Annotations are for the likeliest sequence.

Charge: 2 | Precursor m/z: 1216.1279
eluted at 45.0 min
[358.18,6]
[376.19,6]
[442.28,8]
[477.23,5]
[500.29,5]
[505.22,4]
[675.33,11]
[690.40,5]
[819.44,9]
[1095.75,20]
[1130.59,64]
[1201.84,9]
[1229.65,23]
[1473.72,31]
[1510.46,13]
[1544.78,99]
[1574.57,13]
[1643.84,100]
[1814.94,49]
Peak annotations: y4 (442.28); y6 (690.40); y7 (819.44); y10 (1130.59); y11 (1229.65); y13 (1473.72); y14 (1544.78); y15 (1643.84); b3 (376.19); b6 (675.33); b3-H2O (358.18)
Peptide call: LFDELGIVAEDVPVDEFTPLGR
Confidence in the match: very likely, 90%
Theoretical neutral mass: 2430.2319 Da
Error: +3.9 ppm
Matched intensity: 75%
Backbone bonds with an ion: 10 of 21
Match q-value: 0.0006
Neutral mass: 2430.241 Da
Order not fixed by the main ion series: L1-D3, E4-G6, E10-D11, P13-D15, F17-T18, P19-R22

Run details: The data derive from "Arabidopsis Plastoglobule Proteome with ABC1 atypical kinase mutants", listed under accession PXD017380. Species of origin: Arabidopsis thaliana. Recorded for this sample: strain: Col-0; time: 2.5 weeks growth; medium: soil, 16 hour photoperiod. The digestion used trypsin. The spectra were recorded on Q Exactive.